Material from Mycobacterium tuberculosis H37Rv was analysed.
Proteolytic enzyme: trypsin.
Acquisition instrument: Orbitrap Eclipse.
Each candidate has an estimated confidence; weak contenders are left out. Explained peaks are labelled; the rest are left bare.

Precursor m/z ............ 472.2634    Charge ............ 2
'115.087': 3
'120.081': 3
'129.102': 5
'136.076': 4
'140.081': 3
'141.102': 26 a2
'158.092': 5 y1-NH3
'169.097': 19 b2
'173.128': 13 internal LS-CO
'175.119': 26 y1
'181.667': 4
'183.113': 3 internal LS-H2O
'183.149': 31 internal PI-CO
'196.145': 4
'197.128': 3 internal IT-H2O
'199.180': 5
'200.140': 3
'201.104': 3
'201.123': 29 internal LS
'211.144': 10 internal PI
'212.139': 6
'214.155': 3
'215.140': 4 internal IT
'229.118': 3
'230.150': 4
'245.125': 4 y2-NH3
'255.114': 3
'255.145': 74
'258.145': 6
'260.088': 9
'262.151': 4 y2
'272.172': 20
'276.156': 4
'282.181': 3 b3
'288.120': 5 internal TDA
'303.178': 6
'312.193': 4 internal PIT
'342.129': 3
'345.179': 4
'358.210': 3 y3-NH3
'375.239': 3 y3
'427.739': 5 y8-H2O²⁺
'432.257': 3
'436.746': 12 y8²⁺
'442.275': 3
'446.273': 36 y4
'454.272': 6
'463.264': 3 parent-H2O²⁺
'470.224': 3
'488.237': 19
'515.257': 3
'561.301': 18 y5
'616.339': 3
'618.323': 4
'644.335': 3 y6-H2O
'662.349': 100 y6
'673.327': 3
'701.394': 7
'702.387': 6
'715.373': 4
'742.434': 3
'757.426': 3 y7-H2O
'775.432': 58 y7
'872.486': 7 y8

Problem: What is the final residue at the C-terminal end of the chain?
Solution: Arginine [R].

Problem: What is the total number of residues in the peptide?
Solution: Its length is 9 residues.

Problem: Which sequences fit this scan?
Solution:
  APITDALSR (99%)

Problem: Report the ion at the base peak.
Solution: Peak at m/z 662.349, assigned y6: the last 6 residues (TDALSR), charge 1+.

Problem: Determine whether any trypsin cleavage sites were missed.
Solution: There are none.